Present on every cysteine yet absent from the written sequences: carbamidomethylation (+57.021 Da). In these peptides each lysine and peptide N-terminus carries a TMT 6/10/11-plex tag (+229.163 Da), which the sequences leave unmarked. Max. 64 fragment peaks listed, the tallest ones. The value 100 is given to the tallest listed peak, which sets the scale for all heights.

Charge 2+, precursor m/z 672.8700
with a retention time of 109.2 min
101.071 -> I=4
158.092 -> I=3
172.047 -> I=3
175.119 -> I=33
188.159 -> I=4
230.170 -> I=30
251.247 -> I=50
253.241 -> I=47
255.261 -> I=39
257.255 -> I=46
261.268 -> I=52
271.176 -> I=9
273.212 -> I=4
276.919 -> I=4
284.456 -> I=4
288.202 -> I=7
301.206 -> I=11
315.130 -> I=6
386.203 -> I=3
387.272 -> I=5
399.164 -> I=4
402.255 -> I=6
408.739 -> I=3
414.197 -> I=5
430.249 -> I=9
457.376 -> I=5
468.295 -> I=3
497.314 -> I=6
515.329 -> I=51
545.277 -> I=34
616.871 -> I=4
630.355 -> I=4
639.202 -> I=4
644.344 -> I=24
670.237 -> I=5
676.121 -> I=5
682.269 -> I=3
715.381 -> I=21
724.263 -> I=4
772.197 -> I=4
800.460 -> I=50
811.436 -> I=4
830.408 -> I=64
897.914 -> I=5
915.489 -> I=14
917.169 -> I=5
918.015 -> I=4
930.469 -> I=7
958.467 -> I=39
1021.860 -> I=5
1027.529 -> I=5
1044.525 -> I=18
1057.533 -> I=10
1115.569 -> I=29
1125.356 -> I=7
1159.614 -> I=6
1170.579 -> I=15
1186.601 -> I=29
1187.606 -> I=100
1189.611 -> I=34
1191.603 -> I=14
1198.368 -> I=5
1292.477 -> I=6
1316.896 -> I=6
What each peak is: y1 175.119, y2 288.202, y3 387.272, y4 515.329, y5 630.355, y7 800.460, y8 915.489, y9 1044.525, b1 301.206, b2 430.249, b3 545.277, b4 644.344, b5 715.381, b6 830.408, b7 958.467, b8 1057.533, y1-NH3 158.092, y2-NH3 271.176, a1 273.212, a2 402.255, a7 930.469, int(ADQ) 315.130, int(VADQ) 414.197, Q immonium 101.071, tag ion 230.170
Shortlist: {"AEDVADQVLR": "almost certain, 99%"}
PTMs: only the fixed ones
Precursor mass error: +0.5 ppm
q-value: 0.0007
Source protein: ER-derived vesicles protein (MGAL_10B086862, A0A8B6DHY5)
Location: 11-20

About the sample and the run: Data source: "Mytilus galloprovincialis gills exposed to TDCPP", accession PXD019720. The sample analysed here came from Mytilus galloprovincialis. The proteins had been digested by trypsin. MS used: LTQ Orbitrap Elite.